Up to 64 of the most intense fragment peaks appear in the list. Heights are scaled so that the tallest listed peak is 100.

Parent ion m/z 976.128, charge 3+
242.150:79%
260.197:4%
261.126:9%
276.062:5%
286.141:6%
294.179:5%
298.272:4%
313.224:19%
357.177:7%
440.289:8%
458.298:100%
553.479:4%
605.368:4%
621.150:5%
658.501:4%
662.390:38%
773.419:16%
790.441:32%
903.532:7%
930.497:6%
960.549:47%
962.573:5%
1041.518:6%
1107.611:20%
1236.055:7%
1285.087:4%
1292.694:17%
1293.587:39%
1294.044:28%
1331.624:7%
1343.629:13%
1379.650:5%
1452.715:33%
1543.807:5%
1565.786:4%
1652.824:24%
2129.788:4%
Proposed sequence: VAAVDC[+57.0215]DDDANKSLC[+57.0215]GQFGIQGFPTLK
ID confidence: secure, 99%
Modifications: carbamidomethylation on C6 and carbamidomethylation on C15; Elemental formula: C125H196N34O43S2; Monoisotopic mass: 2925.3637 Da; Matched intensity: 80%; Bond coverage: 15 of 26; Source protein: protein disulfide-isomerase (BJF96_g9513, A0A2J8DXY0); Protein positions: 82-108; Organism: Verticillium dahliae; Residues whose order the peaks leave open: V1-A3, C6-K12, G16-Q17, P24-T25, L26-K27
Ion assignments: 260.197 = y2, 458.298 = y4, 605.368 = y5, 662.390 = y6, 790.441 = y7, 903.532 = y8, 960.549 = y9, 1107.611 = y10, 1292.694 = y12, 1452.715 = y13, 1565.786 = y14, 1652.824 = y15, 1236.055 = y22^2, 1293.587 = y23^2, 242.150 = b3, 440.289 = y4-18, 294.179 = y5-18^2, 773.419 = y7-17, 1285.087 = y23-17^2, 276.062 = int DC[+57.0215], 286.141 = int AVD, 357.177 = int AAVD

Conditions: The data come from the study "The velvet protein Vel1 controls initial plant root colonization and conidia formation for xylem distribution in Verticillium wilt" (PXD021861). The sample is from Verticillium dahliae JR2. Conditions of this sample: strain: JR2; material: mycelium; medium: potato dextrose medium; time: 72 h growth; extract: GFP-Trap affinity pull-down. Digestion protease: trypsin. Instrument | Q Exactive HF. The software merged each recognised isotope cluster into one peak at charge 1.